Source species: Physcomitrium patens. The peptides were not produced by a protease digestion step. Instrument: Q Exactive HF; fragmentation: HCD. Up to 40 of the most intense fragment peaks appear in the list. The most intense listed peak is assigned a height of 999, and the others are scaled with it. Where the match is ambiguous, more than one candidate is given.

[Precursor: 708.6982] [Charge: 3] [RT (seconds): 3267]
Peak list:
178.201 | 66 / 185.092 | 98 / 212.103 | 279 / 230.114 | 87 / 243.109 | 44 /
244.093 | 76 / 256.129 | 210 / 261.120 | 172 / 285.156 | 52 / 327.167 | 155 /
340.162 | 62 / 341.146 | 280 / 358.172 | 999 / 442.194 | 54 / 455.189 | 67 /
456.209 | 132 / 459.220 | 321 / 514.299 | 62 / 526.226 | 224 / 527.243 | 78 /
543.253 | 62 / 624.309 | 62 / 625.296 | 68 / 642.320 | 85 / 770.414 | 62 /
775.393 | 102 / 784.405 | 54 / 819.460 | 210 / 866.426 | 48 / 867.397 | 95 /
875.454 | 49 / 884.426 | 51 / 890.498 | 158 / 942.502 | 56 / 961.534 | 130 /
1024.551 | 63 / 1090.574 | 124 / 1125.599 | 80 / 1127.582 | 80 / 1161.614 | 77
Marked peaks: y2 at 261.120, y4 at 459.220, y9 at 942.502, y11 at 1127.582, b2 at 230.114, b3 at 358.172, b5 at 543.253, b6 at 642.320, b9 at 884.426, y2-H2O at 243.109, y2-NH3 at 244.093, y4-NH3 at 442.194, b2-H2O at 212.103, b3-H2O at 340.162, b3-NH3 at 341.146, b4-NH3 at 455.189, b5-NH3 at 526.226, b6-H2O at 624.309, b6-NH3 at 625.296, b9-NH3 at 867.397, b16-NH3^2 at 775.393, b18-NH3^2 at 875.454, int NAV at 285.156
Candidate sequences:
1. QTQNAVGNALNAAKNAVTPNQ (90%)
Mods: none; Molecular formula: C87H146N30O32; Calculated monoisotopic mass: 2123.0719 Da; Intensity explained: 65%; Bond coverage: 9 of 20; Protein match: Uncharacterized protein (LOC112290713, A9S6V7); Species: Physcomitrium patens; Precursor neutral mass: 2123.073 Da; Residues whose order the peaks leave open: Q1-T2, N4-A5, G7-A9, N11-A12, A13-V17, T18-P19, N20-Q21